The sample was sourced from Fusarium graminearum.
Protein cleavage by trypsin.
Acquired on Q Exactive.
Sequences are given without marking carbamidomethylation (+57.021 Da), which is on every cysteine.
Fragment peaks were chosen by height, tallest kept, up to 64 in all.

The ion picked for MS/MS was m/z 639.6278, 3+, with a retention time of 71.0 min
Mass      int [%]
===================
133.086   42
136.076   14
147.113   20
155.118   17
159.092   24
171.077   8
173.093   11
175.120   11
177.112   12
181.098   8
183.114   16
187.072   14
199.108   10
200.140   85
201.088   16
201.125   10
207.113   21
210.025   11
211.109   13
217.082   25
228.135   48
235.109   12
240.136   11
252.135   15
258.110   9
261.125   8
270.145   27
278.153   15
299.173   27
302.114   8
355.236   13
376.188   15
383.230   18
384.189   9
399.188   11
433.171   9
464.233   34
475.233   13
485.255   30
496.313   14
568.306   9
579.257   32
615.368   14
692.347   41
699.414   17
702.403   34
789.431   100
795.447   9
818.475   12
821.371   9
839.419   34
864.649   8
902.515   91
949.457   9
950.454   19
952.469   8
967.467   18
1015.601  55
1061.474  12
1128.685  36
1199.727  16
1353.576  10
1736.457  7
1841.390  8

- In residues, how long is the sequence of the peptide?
  The peptide has 16 residues.

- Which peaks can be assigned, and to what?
  * 147.113 = y1
* 278.153 = y2
* 464.233 = y3
* 579.257 = y4
* 692.347 = y5
* 839.419 = y6
* 967.467 = y7
* 217.082 = b2
* 821.371 = b8
* 261.125 = y2-NH3
* 949.457 = y7-H2O
* 950.454 = y7-NH3
* 475.233 = y7-H2O²⁺
* 399.188 = b4-H2O
* 258.110 = GEA internal
* 376.188 = FLD internal
* 159.092 = Imm-W

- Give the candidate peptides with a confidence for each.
  TDISFGEAEQFLDWMK, high